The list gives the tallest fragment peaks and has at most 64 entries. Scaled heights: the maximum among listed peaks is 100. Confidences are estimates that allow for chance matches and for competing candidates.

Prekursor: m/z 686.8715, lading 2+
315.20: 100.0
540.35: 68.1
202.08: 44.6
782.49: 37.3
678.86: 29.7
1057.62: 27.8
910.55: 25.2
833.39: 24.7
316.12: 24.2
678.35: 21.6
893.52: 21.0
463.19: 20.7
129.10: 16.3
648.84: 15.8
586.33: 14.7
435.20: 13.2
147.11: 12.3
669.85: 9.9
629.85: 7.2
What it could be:
- SNNFQK(+114.04)PKPAK (very strong)
PTMs: a diglycine remnant of ubiquitin on K6 | Molecular formula: C60H97N19O18 | Theoretical neutral mass: 1371.7259 Da | Matched intensity: 88% | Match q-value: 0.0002 | Stretches of unproven order: S1-N2, P7-K8, P9-A10
Peak labels:
- 147.11: y1
- 315.20: y3
- 540.35: y5
- 782.49: y6
- 910.55: y7
- 1057.62: y8
- 586.33: y9 2+
- 202.08: b2
- 316.12: b3
- 463.19: b4
- 833.39: b6
- 129.10: y1-H2O
- 893.52: y7-NH3
- 435.20: a4
- 678.35: parent-NH3 2+

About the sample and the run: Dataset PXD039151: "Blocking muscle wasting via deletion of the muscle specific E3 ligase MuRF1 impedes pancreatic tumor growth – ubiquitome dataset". In terms of species, the sample is from Mus musculus. The sample: material: tibialis anterior muscle (pooled); extract: diGly (K-ε-GG) ubiquitin remnant peptide enrichment. For digestion, trypsin was used. Instrument: Orbitrap Fusion Lumos (fragmentation by HCD).